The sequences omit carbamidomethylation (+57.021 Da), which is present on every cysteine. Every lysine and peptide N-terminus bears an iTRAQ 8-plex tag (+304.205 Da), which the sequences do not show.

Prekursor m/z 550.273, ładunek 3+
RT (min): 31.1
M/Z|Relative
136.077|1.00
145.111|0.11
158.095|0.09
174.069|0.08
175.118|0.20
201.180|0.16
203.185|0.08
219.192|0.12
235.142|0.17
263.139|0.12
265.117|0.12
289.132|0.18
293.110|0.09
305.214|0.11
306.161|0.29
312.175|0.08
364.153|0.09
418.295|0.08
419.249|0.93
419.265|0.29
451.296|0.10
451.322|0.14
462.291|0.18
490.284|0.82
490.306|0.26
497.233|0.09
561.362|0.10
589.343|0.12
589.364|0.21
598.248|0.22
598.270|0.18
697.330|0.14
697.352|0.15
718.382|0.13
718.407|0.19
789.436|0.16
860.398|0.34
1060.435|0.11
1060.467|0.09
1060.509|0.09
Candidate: NAVEAYVYEMR
How sure: secure, 99%
Molecular formula: C66[13C]7H113N18[15N]O22S
Share of listed intensity explained: 72%
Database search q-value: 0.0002
Precursor neutral mass: 1647.797 Da
Order not shown by the fragments: Y8-E9
Annotation:
- 136.077: immonium Y
- 158.095: y1-NH3
- 175.118: y1
- 235.142: int. YV-CO
- 263.139: int. YV
- 265.117: int. YE-CO
- 289.132: y2-NH3
- 293.110: int. YE
- 305.214: tag ion
- 306.161: y2
- 364.153: int. EAY
- 419.249: b1
- 462.291: a2
- 490.284: b2
- 497.233: int. AYVY
- 561.362: a3
- 589.364: b3
- 598.270: y4
- 697.330: y5
- 718.407: b4
- 789.436: b5
- 860.398: y6
- 1060.467: y8

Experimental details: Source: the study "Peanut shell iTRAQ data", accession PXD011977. Species of origin: Arachis hypogaea. Sample details: run type: fraction series; material: shell; extract: high-pH reversed-phase peptide fraction; itraq channels: mixed treatment conditions. Cleaved with trypsin. Instrument: TripleTOF 5600.